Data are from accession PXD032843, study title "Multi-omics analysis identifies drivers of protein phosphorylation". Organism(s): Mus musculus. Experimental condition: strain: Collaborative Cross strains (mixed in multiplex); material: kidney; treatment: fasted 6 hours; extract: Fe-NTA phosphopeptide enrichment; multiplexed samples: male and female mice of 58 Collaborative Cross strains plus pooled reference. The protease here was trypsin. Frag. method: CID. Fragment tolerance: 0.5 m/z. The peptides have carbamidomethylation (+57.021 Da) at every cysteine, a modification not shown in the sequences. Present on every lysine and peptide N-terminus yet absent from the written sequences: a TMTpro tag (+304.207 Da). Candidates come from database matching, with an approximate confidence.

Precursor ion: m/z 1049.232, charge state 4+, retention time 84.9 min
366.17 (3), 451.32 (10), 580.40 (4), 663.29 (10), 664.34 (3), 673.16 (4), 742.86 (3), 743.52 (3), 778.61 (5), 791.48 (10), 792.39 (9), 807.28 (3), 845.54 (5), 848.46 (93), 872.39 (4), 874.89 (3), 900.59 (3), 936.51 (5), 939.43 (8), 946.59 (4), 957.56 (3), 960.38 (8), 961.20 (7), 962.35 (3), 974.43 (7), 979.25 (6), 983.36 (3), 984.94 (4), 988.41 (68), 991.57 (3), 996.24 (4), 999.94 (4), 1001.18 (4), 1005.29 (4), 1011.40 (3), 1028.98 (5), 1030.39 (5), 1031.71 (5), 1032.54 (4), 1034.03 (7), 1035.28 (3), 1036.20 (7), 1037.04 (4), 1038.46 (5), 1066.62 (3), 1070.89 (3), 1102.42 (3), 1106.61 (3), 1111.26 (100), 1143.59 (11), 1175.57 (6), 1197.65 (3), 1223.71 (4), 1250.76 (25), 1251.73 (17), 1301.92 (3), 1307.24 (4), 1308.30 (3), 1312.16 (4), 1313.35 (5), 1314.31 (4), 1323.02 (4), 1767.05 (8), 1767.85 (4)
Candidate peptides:
1. M[Oxidation]LPHAPGVQMQAIPEDAIPEES[Phospho]GDEDEEDPDK (more likely than not, 80%)
2. MLPHAPGVQM[Oxidation]QAIPEDAIPEES[Phospho]GDEDEEDPDK (less likely, 10%)
These differ only in where the modification sits.
From protein: Histone deacetylase 1 (Hdac1, O09106) | Residues: 372-403 | Species: Mus musculus
Annotated peaks (top candidate):
451.32: y1
663.29: y3
664.34: y3 M+1
778.61: y4
791.48: b12 2+
874.89: y12 2+
1250.76: y19 2+
1307.24: y20 2+
1323.02: b22-H3PO4 2+
1767.05: y29 2+